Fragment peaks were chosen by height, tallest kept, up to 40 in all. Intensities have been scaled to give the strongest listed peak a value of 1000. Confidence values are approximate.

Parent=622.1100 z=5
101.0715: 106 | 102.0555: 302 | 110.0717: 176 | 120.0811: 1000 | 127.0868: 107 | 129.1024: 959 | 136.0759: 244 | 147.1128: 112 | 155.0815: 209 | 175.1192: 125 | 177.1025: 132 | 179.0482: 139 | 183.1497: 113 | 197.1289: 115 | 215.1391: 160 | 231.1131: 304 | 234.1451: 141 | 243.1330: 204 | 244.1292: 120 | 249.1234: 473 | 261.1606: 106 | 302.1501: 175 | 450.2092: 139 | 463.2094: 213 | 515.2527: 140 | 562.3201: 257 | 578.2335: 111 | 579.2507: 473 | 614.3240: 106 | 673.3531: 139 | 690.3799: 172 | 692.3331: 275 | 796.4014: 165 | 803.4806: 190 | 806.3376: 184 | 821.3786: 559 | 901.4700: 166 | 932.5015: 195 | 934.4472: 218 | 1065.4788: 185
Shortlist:
* EFPGFLENQKDPLAVDKIMKDLDQC[Carbamidomethyl]R (fairly confident, 90%)
Mods: carbamidomethylation on C25 | Calculated monoisotopic mass: 3105.5263 Da | Error: -4.1 ppm | Protein: Protein S100-A10 (S100A10, P60903) | Taxon: Homo sapiens
What each peak is: 101.07: immonium Q, 102.06: a1, 120.08: immonium F, 175.12: y1, 249.12: a2, 302.15: FPG internal, 463.21: y3, 578.23: y4, 796.40: y13++, 806.34: y6, 901.47: y15++, 934.45: b8, 1065.48: y8

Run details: Derived from Homo sapiens. Sample details: material: peripheral blood mononuclear cells; treatment: inflammatory stimulation plus dexamethasone; extract: nuclear proteins; method: Q Exactive LC-MS/MS. Enzyme: trypsin. Ion dissociation was performed by HCD.